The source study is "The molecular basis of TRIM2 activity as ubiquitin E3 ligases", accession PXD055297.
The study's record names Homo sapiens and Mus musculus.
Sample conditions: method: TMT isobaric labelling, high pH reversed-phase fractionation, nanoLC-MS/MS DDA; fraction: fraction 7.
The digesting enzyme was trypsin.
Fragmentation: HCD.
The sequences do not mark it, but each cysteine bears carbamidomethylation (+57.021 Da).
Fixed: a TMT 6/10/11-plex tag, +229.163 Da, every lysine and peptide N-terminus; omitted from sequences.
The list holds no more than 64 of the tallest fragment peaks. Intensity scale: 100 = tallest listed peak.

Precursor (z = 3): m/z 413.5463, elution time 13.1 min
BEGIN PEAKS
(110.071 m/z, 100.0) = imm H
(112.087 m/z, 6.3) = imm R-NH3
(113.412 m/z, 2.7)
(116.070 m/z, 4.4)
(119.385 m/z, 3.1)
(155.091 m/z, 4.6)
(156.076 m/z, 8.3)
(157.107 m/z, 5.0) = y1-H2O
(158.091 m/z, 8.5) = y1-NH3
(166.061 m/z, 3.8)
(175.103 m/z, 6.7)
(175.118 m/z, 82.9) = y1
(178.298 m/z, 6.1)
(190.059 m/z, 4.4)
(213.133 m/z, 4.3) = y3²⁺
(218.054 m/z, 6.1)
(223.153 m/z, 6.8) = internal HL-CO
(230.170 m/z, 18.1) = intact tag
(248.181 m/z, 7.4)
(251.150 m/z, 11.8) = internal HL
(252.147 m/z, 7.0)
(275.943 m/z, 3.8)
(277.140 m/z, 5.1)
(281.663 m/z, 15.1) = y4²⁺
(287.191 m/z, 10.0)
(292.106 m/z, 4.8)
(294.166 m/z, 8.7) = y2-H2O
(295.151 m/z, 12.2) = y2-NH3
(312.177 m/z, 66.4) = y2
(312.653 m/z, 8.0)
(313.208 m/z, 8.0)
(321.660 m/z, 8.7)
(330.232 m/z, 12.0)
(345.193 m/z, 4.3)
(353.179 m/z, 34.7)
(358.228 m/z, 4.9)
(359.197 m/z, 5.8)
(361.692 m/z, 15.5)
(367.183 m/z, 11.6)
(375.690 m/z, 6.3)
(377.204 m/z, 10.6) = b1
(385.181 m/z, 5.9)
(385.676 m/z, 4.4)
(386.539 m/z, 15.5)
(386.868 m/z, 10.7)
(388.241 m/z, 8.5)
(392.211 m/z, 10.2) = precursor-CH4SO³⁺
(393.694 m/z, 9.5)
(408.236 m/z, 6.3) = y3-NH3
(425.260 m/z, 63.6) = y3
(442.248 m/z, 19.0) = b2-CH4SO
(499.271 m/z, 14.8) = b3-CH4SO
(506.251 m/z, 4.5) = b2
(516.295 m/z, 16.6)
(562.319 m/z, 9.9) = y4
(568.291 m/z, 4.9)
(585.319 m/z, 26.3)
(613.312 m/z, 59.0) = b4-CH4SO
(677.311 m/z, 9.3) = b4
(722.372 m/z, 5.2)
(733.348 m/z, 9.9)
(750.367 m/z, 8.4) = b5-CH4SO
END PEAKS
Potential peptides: {"M(+15.99)EGNHLHR": "high, 99%"}
Modifications: oxidation on M1
Formula: C48[13C]4H84N17[15N]O15S
Calculated monoisotopic mass: 1237.6189 Da
Cleavages seen: 6 of 7
Neutral mass: 1237.617 Da
Residues whose order the peaks leave open: G3-N4